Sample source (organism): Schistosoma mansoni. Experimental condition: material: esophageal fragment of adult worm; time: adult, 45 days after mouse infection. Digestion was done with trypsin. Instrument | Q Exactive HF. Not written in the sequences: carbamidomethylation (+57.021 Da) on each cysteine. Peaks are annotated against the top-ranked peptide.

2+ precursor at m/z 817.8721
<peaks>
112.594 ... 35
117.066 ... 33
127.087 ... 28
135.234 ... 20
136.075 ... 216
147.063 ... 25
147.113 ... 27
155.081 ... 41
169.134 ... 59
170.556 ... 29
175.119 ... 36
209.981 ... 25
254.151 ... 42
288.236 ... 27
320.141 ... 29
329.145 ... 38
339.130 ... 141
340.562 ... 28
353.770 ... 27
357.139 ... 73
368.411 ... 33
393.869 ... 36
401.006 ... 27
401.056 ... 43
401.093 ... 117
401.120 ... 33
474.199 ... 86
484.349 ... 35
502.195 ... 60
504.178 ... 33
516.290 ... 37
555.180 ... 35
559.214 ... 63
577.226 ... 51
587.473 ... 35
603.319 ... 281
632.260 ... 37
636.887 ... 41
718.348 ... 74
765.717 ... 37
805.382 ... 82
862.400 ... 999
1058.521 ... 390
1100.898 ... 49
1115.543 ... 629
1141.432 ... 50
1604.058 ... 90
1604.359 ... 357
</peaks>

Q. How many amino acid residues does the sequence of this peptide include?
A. A total of 17 residues.

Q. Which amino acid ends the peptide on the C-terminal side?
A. R, that is, arginine.

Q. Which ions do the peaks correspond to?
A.
- 175.119: y1 +R
- 516.290: y5
- 603.319: y6 +S
- 718.348: y7 +D
- 805.382: y8 +S
- 862.400: y9 +G
- 1058.521: y11 +PV
- 1115.543: y12 +G
- 357.139: b4
- 577.226: b6 +YG
- 339.130: b4-H2O
- 502.195: b5-H2O
- 559.214: b6-H2O
- 329.145: a4
- 127.087: internal GP-CO
- 155.081: internal GP
- 254.151: internal GPV
- 136.075: immonium Y

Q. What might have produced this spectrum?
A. (-17.03)-QTGSYGPVGSDSGGNLR
Confidence: high